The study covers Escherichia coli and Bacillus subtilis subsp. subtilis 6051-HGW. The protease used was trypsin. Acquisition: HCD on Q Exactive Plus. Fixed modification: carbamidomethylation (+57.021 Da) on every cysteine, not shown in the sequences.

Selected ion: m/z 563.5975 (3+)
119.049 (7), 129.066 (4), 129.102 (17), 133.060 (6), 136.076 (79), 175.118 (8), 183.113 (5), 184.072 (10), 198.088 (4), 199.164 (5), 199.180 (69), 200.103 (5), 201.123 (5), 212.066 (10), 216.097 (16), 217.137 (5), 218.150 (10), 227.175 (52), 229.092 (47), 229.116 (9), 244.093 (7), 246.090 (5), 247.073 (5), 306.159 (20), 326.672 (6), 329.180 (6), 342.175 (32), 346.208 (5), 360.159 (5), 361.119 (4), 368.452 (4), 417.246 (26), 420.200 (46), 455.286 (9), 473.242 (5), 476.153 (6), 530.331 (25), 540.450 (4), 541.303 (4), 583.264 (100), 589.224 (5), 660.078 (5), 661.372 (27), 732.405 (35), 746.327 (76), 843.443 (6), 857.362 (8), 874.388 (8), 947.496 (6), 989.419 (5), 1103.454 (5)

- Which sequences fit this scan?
  ILLDMNDQYYNMR (prob. 99%)

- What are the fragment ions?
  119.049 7 none
129.066 4 none
129.102 17 none
133.060 6 none
136.076 79 imm. Y
175.118 8 y_1
183.113 5 none
184.072 10 none
198.088 4 none
199.164 5 none
199.180 69 a_2
200.103 5 none
201.123 5 internal-LD-CO
212.066 10 none
216.097 16 internal-DQ-CO
217.137 5 none
218.150 10 none
227.175 52 b_2
229.092 47 none
229.116 9 internal-LD
244.093 7 internal-DQ
246.090 5 internal-MN
247.073 5 internal-DM
306.159 20 y_2
326.672 6 none
329.180 6 none
342.175 32 none
346.208 5 none
360.159 5 internal-LDM
361.119 4 internal-DMN
368.452 4 none
417.246 26 none
420.200 46 y_3
455.286 9 b_4
473.242 5 internal-LLDM
476.153 6 none
530.331 25 none
540.450 4 none
541.303 4 none
583.264 100 y_4
589.224 5 none
660.078 5 none
661.372 27 none
732.405 35 none
746.327 76 y_5
843.443 6 none
857.362 8 y_6-NH3
874.388 8 y_6
947.496 6 none
989.419 5 y_7
1103.454 5 y_8

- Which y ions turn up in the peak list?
  y1, y2, y3, y4, y5, y6, y7 and y8.

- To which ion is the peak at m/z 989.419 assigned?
  The identity of the m/z 989.419 peak is y_7: the last 7 residues (DQYYNMR), charge 1+.

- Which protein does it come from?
  Peptidase T (pepT, P55179, Bacillus subtilis), residues 313 to 325.